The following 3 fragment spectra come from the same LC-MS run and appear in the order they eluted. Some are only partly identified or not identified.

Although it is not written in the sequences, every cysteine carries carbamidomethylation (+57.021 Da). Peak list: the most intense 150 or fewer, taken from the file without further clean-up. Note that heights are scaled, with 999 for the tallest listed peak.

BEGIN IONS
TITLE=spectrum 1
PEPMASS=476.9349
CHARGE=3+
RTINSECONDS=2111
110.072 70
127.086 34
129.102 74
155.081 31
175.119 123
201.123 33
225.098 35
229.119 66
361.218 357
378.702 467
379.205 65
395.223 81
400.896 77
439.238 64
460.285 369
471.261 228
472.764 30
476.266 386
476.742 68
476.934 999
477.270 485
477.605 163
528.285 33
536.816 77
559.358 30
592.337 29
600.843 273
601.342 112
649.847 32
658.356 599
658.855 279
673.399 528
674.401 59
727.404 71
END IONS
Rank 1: no confident match

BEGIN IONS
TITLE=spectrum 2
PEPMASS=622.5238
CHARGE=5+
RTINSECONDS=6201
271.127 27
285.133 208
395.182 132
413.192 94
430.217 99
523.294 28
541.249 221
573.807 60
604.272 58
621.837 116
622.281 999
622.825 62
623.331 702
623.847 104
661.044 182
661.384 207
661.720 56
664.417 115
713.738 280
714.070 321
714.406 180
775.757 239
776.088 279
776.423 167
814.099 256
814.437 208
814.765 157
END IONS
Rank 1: HFQQQDGEGTPDRTLHEQLVKPLHGLK
Probability correct: 0.90
Modified residues: none
Error: -2.4 ppm
Explained intensity: 60%
Taxon: Pseudomonas putida
Ions assigned: 664.417 is y(6), 661.044 is y(17)^3, 713.738 is y(19)^3, 775.757 is y(21)^3, 814.099 is y(22)^3, 285.133 is b(2), 413.192 is b(3), 541.249 is b(4), 271.127 is b(4)^2, 395.182 is b(3)-H2O, 661.384 is y(17)^3+i, 661.720 is y(17)^3+2i, 714.070 is y(19)^3+i, 714.406 is y(19)^3+2i, 776.088 is y(21)^3+i, 776.423 is y(21)^3+2i, 814.437 is y(22)^3+i, 814.765 is y(22)^3+2i

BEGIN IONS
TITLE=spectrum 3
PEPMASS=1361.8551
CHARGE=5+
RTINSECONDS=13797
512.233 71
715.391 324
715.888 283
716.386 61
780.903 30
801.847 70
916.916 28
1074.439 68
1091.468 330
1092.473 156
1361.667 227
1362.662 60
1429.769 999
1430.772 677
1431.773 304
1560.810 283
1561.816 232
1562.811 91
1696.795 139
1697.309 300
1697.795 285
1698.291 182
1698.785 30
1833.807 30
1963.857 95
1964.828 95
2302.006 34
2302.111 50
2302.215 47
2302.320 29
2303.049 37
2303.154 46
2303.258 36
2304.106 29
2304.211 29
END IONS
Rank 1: no reliable match

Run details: This sample is of Pseudomonas putida KT2440 origin. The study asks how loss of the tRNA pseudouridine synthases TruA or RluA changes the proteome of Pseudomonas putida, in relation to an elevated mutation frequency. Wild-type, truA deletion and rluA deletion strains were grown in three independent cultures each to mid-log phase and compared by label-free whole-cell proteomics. Experimental condition: strain: PaW85 (KT2440 isogenic); material: whole cells; genotype: wild type; medium: M9 glucose + casamino acids; time: mid-log phase. The digest was prepared with trypsin. Recorded on LTQ Orbitrap XL.